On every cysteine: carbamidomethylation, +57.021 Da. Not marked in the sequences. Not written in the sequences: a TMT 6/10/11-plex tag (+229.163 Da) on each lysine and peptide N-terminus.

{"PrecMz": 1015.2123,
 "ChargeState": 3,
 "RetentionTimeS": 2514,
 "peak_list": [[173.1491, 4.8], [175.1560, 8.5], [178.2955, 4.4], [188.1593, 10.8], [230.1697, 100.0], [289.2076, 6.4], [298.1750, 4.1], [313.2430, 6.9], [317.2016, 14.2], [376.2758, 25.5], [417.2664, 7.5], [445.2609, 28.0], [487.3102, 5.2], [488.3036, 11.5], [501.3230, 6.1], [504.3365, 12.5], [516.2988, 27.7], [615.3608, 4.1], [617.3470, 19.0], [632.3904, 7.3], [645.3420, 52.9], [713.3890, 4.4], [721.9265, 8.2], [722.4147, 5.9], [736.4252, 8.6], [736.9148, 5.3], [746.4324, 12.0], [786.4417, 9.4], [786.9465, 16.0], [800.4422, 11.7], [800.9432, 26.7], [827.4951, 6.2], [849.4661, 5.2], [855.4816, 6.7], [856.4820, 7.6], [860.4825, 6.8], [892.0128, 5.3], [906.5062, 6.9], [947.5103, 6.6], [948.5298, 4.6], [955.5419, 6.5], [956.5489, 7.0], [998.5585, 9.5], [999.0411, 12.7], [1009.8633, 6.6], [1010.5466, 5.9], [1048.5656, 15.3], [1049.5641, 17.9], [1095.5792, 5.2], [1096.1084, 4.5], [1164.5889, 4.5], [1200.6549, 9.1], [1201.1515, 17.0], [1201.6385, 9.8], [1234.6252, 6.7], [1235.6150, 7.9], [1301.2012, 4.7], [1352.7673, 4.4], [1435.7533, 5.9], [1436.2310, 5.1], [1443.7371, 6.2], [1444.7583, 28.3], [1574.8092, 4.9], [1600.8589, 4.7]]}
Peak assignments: intact tag 230.1697 | a1 289.2076 | int(PLS) 298.1750 | b1 317.2016 | y1 376.2758 | a2 417.2664 | b2 445.2609 | y2-NH3 487.3102 | a3 488.3036 | y2 504.3365 | b3 516.2988 | y3-NH3 615.3608 | a4 617.3470 | y3 632.3904 | b4 645.3420 | y4 746.4324 | b11++ 800.4422 | b6 855.4816 | y5 860.4825 | y6 947.5103 | b15++ 998.5585 | y7 1048.5656 | y7 isotope 1049.5641 | b9-H2O 1095.5792 | y9 1234.6252 | y11 1444.7583
Hits:
  SQAEPLSGNKEPLADTSNNQQK - 0.99
Molecular formula: C120[13C]12H218N33[15N]3O45 | Precursor error: -1.3 ppm | Share of listed intensity explained: 61% | Cleavages seen: 14 of 21 | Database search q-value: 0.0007 | Protein: YLP motif-containing protein 1 (Ylpm1, D3YWX2) | Measured neutral mass: 3042.615 Da | Stretches of unproven order: P5-L6, S7-E11, P12-L13, A14-D15

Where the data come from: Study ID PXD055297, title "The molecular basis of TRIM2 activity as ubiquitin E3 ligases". The study's record names Homo sapiens and Mus musculus. Recorded for this sample: method: TMT isobaric labelling, high pH reversed-phase fractionation, nanoLC-MS/MS DDA; fraction: fraction 10. Proteolysis was carried out with trypsin. Fragmentation was carried out by HCD.